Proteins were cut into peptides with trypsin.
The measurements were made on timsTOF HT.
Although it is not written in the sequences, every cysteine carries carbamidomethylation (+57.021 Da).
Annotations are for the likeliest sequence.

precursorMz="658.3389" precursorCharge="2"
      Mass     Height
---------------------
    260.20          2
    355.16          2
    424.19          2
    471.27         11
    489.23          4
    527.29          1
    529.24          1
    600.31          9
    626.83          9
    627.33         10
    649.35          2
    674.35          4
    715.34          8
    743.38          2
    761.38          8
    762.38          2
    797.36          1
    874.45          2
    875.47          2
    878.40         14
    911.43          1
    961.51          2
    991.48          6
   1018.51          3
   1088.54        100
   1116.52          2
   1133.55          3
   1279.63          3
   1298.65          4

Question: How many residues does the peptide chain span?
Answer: 11 amino acid residues.

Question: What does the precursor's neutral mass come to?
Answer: 1314.663 Da, i.e. (m/z − 1.00728) × 2.

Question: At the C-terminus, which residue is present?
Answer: Arginine, symbol R.

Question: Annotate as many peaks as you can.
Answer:
y4 471.27
y5 600.31
y6 715.34
y7 878.40
y8 991.48
y9 1088.54

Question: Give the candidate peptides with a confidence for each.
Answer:
  NLPLYDEPAQR, probability 99%

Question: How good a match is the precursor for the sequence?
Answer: Compared with the calculated m/z (658.3357), the error amounts to +4.9 ppm.

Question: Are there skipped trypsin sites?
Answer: Zero.

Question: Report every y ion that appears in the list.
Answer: y4, y5, y6, y7, y8 and y9.

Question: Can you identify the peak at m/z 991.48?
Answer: At m/z 991.48: y8, corresponding to the last 8 residues (LYDEPAQR), charge 1+.